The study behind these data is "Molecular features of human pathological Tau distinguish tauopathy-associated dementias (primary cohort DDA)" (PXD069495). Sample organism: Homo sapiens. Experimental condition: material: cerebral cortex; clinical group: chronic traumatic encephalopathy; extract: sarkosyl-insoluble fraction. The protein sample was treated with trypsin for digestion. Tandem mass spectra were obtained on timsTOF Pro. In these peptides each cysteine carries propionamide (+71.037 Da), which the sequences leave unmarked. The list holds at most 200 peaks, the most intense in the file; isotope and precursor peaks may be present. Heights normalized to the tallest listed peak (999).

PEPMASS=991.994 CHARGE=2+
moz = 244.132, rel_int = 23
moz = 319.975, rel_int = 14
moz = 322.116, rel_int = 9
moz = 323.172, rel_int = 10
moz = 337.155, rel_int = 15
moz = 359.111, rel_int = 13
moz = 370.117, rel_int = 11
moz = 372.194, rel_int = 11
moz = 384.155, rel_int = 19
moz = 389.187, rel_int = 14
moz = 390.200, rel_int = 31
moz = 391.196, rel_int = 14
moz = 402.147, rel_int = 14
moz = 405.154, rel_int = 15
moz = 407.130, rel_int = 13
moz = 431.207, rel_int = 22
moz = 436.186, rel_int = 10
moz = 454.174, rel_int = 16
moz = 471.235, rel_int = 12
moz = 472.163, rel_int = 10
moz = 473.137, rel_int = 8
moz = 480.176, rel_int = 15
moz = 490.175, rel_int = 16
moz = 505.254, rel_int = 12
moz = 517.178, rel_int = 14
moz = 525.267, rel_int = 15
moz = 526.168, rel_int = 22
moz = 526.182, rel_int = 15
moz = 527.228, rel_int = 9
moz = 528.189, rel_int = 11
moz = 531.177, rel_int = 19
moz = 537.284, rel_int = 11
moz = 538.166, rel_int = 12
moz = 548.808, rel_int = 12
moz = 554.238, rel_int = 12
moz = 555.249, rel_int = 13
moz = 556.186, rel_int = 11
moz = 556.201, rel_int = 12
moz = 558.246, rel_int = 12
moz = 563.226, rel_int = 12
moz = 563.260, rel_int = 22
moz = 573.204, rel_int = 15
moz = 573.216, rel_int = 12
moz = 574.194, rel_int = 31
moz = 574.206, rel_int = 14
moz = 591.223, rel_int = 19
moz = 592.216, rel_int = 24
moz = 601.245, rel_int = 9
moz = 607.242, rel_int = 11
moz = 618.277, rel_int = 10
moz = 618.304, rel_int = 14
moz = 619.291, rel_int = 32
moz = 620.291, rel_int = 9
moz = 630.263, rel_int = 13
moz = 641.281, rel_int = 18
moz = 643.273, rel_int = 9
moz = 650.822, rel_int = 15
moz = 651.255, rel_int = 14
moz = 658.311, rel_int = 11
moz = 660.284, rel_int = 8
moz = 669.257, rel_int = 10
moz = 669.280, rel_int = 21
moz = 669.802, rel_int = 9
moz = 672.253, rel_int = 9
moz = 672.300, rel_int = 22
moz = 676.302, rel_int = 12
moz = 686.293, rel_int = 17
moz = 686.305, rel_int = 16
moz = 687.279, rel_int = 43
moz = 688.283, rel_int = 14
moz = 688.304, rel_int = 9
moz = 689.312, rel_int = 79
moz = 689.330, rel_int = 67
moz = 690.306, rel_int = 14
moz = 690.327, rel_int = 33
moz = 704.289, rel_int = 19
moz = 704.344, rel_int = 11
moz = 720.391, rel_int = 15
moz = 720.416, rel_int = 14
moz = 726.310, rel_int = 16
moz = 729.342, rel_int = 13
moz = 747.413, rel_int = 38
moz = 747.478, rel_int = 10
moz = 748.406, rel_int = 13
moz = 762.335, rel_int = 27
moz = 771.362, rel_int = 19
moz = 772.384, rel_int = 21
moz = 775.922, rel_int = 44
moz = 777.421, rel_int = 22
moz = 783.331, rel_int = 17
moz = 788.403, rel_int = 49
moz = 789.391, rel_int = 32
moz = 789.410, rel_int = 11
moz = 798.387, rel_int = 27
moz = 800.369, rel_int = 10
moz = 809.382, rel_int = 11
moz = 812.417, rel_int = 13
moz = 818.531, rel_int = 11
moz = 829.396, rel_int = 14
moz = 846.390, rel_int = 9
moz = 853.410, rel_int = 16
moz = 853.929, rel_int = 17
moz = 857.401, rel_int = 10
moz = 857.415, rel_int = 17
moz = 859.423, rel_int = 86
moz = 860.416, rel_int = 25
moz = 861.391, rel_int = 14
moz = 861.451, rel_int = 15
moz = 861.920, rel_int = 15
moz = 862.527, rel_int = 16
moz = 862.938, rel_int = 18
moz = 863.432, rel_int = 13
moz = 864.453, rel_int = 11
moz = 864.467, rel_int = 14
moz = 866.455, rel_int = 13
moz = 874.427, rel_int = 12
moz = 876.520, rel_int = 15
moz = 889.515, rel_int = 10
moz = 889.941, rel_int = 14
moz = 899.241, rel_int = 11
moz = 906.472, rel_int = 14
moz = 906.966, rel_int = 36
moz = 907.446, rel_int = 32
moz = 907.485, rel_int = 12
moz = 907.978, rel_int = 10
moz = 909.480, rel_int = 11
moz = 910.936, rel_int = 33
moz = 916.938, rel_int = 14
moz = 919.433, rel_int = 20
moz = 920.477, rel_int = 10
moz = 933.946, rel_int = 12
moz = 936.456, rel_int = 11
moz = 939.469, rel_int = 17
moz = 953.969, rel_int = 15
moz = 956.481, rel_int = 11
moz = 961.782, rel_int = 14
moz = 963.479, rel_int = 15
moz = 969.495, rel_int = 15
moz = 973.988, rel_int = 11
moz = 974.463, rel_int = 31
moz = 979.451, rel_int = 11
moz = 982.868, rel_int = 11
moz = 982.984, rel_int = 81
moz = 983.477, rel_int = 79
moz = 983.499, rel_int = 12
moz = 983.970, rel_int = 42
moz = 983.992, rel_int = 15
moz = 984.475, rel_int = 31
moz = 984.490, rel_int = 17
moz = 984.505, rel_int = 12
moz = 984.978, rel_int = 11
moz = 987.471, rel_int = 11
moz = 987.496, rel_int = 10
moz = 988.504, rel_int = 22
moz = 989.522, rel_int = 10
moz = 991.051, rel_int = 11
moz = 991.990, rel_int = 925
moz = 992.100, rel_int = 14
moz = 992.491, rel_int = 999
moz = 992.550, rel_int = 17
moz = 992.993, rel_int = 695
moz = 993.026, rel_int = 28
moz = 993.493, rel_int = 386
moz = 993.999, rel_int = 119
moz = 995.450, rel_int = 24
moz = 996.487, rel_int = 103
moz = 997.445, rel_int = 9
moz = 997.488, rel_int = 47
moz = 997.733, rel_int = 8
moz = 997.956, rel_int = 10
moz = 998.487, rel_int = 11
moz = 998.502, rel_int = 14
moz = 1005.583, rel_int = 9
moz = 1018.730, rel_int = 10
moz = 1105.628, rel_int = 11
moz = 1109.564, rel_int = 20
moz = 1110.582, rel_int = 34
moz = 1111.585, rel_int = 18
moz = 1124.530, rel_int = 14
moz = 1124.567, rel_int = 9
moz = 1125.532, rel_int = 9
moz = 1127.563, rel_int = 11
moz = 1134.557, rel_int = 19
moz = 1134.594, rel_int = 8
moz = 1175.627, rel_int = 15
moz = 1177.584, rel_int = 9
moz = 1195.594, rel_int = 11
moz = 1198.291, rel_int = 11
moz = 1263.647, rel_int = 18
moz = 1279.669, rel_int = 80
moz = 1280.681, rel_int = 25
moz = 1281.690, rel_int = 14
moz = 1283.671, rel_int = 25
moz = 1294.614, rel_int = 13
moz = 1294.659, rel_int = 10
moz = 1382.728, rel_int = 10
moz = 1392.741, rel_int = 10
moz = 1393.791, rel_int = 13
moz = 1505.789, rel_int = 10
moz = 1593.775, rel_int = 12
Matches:
1. GNSCGTIGLIHAVANNQDK	high
PTMs: only the fixed ones | Calculated mass: 1981.9640 Da | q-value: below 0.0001 | From protein: Ubiquitin carboxyl-terminal hydrolase isozyme L1 (UCHL1, P09936) | Residues: 87-105 | Cleavage: one end was not made by the enzyme | Residues the ladder does not order: G8-L9, Q17-K19
Explained peaks:
* 244.13 = y2-H2O
* 372.19 = y3-H2O
* 390.20 = y3
* 472.16 = b5-H2O
* 473.14 = b5-NH3
* 490.18 = b5
* 563.23 = a6
* 573.20 = b6-H2O
* 574.19 = b6-NH3
* 591.22 = b6
* 618.28 = y5
* 672.30 = y6-NH3
* 686.29 = b7-H2O
* 687.28 = b7-NH3
* 688.28 = b7-NH3 13C
* 689.33 = y6
* 690.33 = y6 13C
* 704.29 = b7
* 747.41 = y14^2
* 771.36 = y7-NH3
* 775.92 = y15^2
* 788.40 = y7
* 789.41 = y7 13C
* 853.93 = y16-H2O^2
* 857.40 = b9-NH3
* 859.42 = y8
* 862.94 = y16^2
* 863.43 = y16^2 13C
* 874.43 = b9
* 906.47 = y17^2
* 963.48 = y18^2
* 969.50 = b10-H2O
* 979.45 = y9-NH3
* 982.98 = parent-H2O^2
* 983.48 = parent-H2O^2 13C
* 983.97 = parent-H2O^2 13C2
* 984.48 = parent-H2O^2 13C3
* 987.50 = b10
* 991.99 = parent^2
* 992.49 = parent^2 13C
* 992.99 = parent^2 13C2
* 993.49 = parent^2 13C3
* 996.49 = y9
* 997.49 = y9 13C
* 998.49 = y9 13C2
* 1109.56 = y10
* 1124.53 = b11
* 1125.53 = b11 13C
* 1177.58 = b12-H2O
* 1195.59 = b12
* 1279.67 = y12
* 1280.68 = y12 13C
* 1281.69 = y12 13C2
* 1294.66 = b13
* 1392.74 = y13
* 1593.78 = b16